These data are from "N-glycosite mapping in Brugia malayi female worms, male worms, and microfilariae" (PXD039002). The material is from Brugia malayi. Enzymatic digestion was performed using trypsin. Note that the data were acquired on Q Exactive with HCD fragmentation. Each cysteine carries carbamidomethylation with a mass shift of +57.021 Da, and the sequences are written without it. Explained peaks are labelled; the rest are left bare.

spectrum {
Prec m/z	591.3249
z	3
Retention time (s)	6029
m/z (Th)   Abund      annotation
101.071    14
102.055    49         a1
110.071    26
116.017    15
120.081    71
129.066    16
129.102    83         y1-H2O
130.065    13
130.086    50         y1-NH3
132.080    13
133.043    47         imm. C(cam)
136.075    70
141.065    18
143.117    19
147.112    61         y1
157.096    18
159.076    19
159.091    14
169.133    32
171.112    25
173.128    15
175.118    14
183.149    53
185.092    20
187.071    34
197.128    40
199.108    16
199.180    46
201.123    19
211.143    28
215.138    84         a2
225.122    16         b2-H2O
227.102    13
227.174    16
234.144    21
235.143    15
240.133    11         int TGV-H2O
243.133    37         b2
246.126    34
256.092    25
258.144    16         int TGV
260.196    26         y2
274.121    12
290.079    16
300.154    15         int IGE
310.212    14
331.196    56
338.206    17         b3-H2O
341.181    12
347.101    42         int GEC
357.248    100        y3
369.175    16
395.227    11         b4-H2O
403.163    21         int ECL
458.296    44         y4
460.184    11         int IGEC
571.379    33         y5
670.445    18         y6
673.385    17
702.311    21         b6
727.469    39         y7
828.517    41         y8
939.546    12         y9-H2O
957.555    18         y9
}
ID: ELIGECLETGVLTPLK 90%
Molecular formula: C78H134N18O26S
Precursor mass error: +5.1 ppm
Intensity explained: 50%
Backbone bonds with an ion: 11 of 15
From protein: Phosphoenolpyruvate carboxykinase [GTP] (bma-pck-1, A0A0J9XT10)
Position in protein: 122-137
Measured neutral mass: 1770.953 Da
Residues the ladder does not order: E1-L2, I3-C6